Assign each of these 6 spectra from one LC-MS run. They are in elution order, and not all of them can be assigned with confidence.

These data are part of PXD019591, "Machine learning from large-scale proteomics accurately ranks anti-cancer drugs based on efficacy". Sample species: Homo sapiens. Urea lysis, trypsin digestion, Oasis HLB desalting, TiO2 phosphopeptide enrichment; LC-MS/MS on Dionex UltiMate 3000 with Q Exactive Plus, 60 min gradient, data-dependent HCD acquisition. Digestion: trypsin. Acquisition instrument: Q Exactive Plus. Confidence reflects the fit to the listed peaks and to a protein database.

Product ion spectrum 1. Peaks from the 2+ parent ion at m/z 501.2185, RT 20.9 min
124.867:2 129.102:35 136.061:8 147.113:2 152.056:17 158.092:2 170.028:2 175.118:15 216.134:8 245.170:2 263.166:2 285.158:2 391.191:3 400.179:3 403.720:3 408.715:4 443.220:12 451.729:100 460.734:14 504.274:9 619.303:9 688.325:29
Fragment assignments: y(6)-98 = 688.33; y(1) = 175.12; y(4) = 504.27; y(5) = 619.30; b(2) = 216.13; y(7)-98(2+) = 408.72; y(3) = 391.19; b(4)-98 = 400.18; y(1)-17 = 158.09; b(3)-98 = 285.16
Peptide candidates:
1. SKS(+79.97)DLSER: 99%
Calculated mass: 1000.4227 Da | Organism: Homo sapiens

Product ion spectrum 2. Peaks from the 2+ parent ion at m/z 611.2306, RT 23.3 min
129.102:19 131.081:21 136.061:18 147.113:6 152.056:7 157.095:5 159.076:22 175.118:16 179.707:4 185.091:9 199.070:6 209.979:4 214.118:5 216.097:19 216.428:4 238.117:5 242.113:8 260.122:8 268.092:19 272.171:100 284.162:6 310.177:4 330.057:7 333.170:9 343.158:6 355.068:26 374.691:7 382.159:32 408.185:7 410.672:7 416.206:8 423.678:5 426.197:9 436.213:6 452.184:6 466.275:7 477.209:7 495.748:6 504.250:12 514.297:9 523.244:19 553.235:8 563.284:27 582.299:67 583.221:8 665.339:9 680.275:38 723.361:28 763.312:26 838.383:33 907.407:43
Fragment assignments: y(2) = 272.17; y(6)-98 = 582.30; y(6) = 680.28; y(7)-98(2+) = 382.16; y(7)-98 = 763.31; b(2) = 159.08; a(2) = 131.08; y(1) = 175.12; internal PS = 185.09; b(3) = 260.12; b(3)-18 = 242.11; y(5) = 583.22; b(4)-18 = 343.16; internal PS-28 = 157.10
Peptide candidates:
1. SATTT(+79.97)PSGS(+79.97)PR: 85%
2. SATTT(+79.97)PS(+79.97)GSPR: 10%
The peaks do not settle the modification site.
Calculated mass: 1220.4476 Da | Organism: Homo sapiens

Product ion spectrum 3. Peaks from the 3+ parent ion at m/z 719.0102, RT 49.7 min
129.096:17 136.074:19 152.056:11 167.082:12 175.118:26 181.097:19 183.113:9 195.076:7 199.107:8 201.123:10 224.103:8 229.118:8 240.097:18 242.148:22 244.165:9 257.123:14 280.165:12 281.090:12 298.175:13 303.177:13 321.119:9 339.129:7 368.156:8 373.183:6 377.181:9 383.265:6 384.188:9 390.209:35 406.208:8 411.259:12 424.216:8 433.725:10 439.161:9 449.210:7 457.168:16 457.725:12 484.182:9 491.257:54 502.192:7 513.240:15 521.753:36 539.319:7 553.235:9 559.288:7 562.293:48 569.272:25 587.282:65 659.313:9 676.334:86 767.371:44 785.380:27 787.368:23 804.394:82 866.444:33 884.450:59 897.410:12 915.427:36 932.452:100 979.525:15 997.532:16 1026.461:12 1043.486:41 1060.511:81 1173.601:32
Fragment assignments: y(8) = 932.45; y(6) = 676.33; y(7) = 804.39; y(9) = 1060.51; b(6)-98 = 587.28; b(9)-98 = 884.45; y(4) = 491.26; y(5) = 562.29; y(9)-17 = 1043.49; y(9)-18(2+) = 521.75; y(8)-17 = 915.43; y(3) = 390.21; y(10) = 1173.60; b(8)-98 = 785.38; y(1) = 175.12; y(7)-17 = 787.37; internal IQ = 242.15; imm(Y) = 136.07; internal PT-18 = 181.10; b(10)-98 = 997.53; internal QQ = 257.12; y(2) = 303.18; b(3) = 298.18; internal PTVI = 411.26; y(8)-18(2+) = 457.73; b(3)-18 = 280.17; b(2) = 201.12; b(2)-18 = 183.11; y(6)-17 = 659.31; internal PT = 199.11; b(5)-98 = 424.22; internal PTVIQ = 539.32; y(3)-17 = 373.18
Peptide candidates:
1. LSPGS(+79.97)YPTVIQQQNATSQR: 65%
2. LS(+79.97)PGSYPTVIQQQNATSQR: 20%
3. LSPGSYPT(+79.97)VIQQQNATSQR: 15%
The peaks do not settle the modification site.
Organism: Homo sapiens

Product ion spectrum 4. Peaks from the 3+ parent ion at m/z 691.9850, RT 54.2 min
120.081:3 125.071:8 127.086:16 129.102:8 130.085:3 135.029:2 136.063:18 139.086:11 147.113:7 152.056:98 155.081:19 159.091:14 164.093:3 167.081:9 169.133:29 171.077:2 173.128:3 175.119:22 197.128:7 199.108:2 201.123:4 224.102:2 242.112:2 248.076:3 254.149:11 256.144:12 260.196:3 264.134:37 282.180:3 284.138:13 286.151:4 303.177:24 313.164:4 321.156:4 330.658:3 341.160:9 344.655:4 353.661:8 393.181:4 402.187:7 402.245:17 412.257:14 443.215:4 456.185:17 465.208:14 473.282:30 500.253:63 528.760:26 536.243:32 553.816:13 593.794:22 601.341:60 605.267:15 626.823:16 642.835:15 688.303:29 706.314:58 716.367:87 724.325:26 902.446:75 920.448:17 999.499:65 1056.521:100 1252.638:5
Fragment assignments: y(9) = 1056.52; y(6) = 716.37; y(7) = 902.45; y(8) = 999.50; y(8)(2+) = 500.25; y(5) = 601.34; b(3)-98 = 264.13; b(7)-98 = 536.24; y(4) = 473.28; internal PV-28 = 169.13; b(9)-98 = 724.33; y(9)(2+) = 528.76; y(2) = 303.18; y(1) = 175.12; internal PG = 155.08; b(11)-98 = 920.45; y(3) = 402.25; internal GPWD = 456.19; internal PG-28 = 127.09; y(11)(2+) = 626.82; imm(W) = 159.09; b(6)-98 = 465.21; internal PW = 284.14; internal PW-28 = 256.14; internal PVG = 254.15; b(2)-98 = 167.08; internal GPW = 341.16; internal PV = 197.13; y(11) = 1252.64; y(7)-17(2+) = 443.22; b(4)-98 = 321.16; y(2)-17 = 286.15; internal PGS = 242.11; internal PGS-18 = 224.10; internal TP = 199.11
Peptide candidates:
1. S(+79.97)PPGSGASTPVGPWDQAVQR: 95%
Calculated mass: 2072.9317 Da | Organism: Homo sapiens

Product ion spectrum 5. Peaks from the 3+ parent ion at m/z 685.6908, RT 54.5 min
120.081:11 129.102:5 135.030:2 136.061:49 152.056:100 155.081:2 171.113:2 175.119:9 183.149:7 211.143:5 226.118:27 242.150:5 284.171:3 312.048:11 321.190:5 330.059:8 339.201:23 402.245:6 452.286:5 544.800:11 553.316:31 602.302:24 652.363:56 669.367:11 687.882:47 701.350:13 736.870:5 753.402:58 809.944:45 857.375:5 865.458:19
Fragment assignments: y(14)-98(2+) = 753.40; y(12)-98(2+) = 652.36; y(13)-98(2+) = 687.88; y(15)-98(2+) = 809.94; y(10)-98(2+) = 553.32; internal PQ = 226.12; y(10)(2+) = 602.30; b(3) = 339.20; y(12)(2+) = 701.35; y(1) = 175.12; a(2) = 183.15; y(3) = 402.25; b(4) = 452.29; b(2) = 211.14; b(3)-18 = 321.19; internal QL = 242.15; y(13)(2+) = 736.87; internal PG = 155.08; internal GL = 171.11
Peptide candidates:
1. LPQLMAPTPPGLRNS(+79.97)LNR: 90%
Calculated mass: 2054.0496 Da | Organism: Homo sapiens

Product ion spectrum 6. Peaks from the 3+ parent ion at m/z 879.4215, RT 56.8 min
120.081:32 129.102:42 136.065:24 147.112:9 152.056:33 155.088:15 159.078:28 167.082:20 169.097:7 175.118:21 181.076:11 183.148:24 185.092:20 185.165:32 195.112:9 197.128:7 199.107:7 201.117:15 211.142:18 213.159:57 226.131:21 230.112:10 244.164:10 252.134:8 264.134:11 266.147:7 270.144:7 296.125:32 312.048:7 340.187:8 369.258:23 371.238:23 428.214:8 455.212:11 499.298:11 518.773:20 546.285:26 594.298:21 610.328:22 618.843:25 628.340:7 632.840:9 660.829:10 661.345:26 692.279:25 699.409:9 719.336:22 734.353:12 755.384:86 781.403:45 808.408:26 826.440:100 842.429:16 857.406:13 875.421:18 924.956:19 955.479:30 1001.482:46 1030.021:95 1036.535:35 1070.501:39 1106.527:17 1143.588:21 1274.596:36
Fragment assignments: y(7) = 826.44; b(2) = 213.16; y(9) = 1070.50; y(11) = 1274.60; imm(F) = 120.08; a(2) = 185.17; y(8) = 955.48; b(14)-98(2+) = 661.35; y(3) = 371.24; b(3) = 369.26; y(5)-18 = 610.33; y(1) = 175.12; y(4) = 499.30; b(13)-98(2+) = 632.84; internal PPG = 252.13; y(5) = 628.34
Peptide candidates:
1. VLRPPGGGS(+79.97)NFSLGFDEPTEQPVR: 50%
2. VLRPPGGGSNFS(+79.97)LGFDEPTEQPVR: 35%
The peaks do not settle the modification site.
Organism: Homo sapiens